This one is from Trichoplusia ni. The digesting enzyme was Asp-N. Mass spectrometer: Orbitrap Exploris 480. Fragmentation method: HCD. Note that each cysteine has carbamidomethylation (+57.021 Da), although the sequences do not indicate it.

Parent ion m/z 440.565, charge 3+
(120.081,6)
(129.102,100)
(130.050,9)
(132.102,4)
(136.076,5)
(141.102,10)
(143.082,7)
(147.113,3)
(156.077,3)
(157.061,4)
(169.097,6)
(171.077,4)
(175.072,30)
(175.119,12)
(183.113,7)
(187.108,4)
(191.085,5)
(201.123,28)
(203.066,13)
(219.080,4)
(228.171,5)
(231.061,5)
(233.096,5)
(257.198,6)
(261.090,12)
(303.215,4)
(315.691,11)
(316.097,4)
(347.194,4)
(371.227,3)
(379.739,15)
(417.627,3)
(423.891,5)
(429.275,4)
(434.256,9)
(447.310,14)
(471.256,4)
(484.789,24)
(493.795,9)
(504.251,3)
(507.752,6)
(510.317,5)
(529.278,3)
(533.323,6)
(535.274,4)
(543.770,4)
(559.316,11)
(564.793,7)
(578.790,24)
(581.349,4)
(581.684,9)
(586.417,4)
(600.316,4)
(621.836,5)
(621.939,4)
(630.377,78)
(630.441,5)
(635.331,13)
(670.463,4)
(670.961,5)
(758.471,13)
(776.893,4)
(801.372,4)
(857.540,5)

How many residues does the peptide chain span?
Peptide length = 11 residues.

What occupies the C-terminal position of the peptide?
The residue is arginine (R).

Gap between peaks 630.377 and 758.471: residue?
That is a gap of 128.094, so it matches lysine (K) (residue mass 128.095).

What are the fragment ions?
a2+ 175.072
y1+ 175.119
b2+ 203.066
y2+ 303.215
y5++ 315.691
b3-H2O+ 316.097
y6-NH3++ 371.227
y6++ 379.739
y7++ 429.275
y3+ 434.256
y8-H2O++ 484.789
y8++ 493.795
y4+ 533.323
y9++ 559.316
y5+ 630.377
y6+ 758.471
y7+ 857.540

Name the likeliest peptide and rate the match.
DSMEVKPVMKR (high)

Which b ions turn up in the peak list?
b2.

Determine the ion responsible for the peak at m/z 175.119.
m/z: 175.119 | Ion: y1+ | Description: the last residue (R), charge 1+